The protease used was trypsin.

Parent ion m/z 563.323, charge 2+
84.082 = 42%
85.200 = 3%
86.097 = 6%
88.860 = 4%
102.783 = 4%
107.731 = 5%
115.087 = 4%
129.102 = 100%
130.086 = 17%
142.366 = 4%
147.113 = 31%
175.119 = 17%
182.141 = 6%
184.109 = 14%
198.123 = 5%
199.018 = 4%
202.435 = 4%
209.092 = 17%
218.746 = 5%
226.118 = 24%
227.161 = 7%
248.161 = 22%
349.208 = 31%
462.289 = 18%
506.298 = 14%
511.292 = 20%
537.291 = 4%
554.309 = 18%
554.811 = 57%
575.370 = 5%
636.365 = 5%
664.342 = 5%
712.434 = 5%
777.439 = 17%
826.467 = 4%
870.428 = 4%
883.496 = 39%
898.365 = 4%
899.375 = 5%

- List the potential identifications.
  NKGNHIITTK [confident, 99%]

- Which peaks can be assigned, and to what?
  y1 147.113, y2 248.161, y3 349.208, y4 462.289, y5 575.370, y6 712.434, y7 826.467, y8 883.496, y9(2+) 506.298, b6 664.342, b7 777.439, y1-H2O 129.102, y1-NH3 130.086, b2-NH3 226.118, precursor-H2O(2+) 554.309, precursor-NH3(2+) 554.811, immonium K-NH3 84.082, immonium L/I 86.097

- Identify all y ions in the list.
  y1, y2, y3, y4, y5, y6, y7, y8 and y9.

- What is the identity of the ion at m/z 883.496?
  Peak m/z 883.496 -> y8: the last 8 residues (GNHIITTK), charge 1+.

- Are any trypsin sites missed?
  It contains 1, located after K2.

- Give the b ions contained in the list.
  b6 and b7.